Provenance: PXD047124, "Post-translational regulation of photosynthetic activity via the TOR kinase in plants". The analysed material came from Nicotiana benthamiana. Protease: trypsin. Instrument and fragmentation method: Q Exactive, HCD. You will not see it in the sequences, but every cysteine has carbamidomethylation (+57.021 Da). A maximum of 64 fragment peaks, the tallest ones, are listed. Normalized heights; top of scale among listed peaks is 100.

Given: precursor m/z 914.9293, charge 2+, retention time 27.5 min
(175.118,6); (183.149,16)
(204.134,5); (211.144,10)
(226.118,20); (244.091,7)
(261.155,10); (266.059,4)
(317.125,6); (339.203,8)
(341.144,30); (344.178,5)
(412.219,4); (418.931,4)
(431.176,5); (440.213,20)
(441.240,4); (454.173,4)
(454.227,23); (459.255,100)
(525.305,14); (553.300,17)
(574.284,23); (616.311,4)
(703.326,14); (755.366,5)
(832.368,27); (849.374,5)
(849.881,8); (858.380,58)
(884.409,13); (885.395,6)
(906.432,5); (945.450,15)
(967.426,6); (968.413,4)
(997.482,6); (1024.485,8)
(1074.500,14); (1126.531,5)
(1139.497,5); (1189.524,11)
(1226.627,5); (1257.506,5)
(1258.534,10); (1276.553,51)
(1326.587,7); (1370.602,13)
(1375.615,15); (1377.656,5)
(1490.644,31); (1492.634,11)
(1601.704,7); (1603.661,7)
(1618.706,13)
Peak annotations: y2 204.134, y3 261.155, y5 459.255, y6 574.284, y7 703.326, y8 832.368, y9 945.450, y10 1074.500, y11 1189.524, y12 1276.553, y13 1375.615, y14 1490.644, y15 1618.706, y16++ 858.380, b2 211.144, b3 339.203, b4 454.227, b5 553.300, b7 755.366, b8 884.409, b9 997.482, b10 1126.531, b12 1370.602, y5-H2O 441.240, y12-H2O 1258.534, y15-NH3 1601.704, y16-H2O++ 849.374, y16-NH3++ 849.881, a2 183.149, a5 525.305, internal-PQ 226.118, internal-QD 244.091, internal-PQD 341.144, internal-VSDE 431.176, internal-PQDV 440.213
Suggested sequence: LPQDVSDEIEEDPTGGK (0.99)
Elemental formula: C76H121N19O33
Calculated monoisotopic mass: 1827.8374 Da
Share of listed intensity explained: 85%
Bond coverage: 14 of 16
Observed mass: 1827.844 Da